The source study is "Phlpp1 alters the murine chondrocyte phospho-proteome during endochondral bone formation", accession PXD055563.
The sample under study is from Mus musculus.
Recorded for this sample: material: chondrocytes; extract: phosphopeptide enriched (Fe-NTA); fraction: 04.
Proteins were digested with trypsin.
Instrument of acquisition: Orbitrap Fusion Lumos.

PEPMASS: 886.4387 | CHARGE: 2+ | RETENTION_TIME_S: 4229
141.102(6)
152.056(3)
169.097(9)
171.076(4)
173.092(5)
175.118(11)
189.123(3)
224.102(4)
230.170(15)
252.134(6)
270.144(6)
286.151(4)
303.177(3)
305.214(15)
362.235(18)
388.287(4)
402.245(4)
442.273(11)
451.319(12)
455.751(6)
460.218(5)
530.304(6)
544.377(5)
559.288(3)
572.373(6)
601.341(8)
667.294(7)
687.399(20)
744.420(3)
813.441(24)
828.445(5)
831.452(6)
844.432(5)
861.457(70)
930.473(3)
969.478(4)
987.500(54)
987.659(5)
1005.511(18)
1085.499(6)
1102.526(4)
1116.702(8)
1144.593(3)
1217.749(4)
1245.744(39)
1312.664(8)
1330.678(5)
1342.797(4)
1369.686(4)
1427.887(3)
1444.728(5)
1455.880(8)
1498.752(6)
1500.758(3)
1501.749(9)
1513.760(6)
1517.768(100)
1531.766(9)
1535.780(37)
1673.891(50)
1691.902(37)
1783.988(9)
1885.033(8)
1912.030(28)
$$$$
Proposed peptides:
  [TMTpro]-GPLDGS[Phospho]PYAQVQR (almost certain, 99%)
Modified residues: a TMTpro tag on the N-terminus and phosphorylation on S6 | Molecular formula: C68[13C]7H120N19[15N]2O26P | Monoisotopic mass: 1770.8627 Da | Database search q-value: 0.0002 | Source protein: Tensin-2 (Tns2, Q8CGB6) | Organism: Mus musculus | Precursor neutral mass: 1770.863 Da
Matched peaks: y1 at 175.118, y2-NH3 at 286.151, y2 at 303.177, cleaved tag at 305.214, b1 at 362.235, y3 at 402.245, int(PYAQ) at 460.218, y4 at 530.304, a3 at 544.377, int(PYAQV) at 559.288, b3 at 572.373, y5 at 601.341, b4 at 687.399, b5 at 744.420, b6-H3PO4 at 813.441, y7-NH3 at 844.432, y7 at 861.457, y8-H3PO4 at 930.473, y9-H3PO4 at 987.500, y10-H3PO4 at 1102.526, b9-H3PO4 at 1144.593, y12-H3PO4 at 1312.664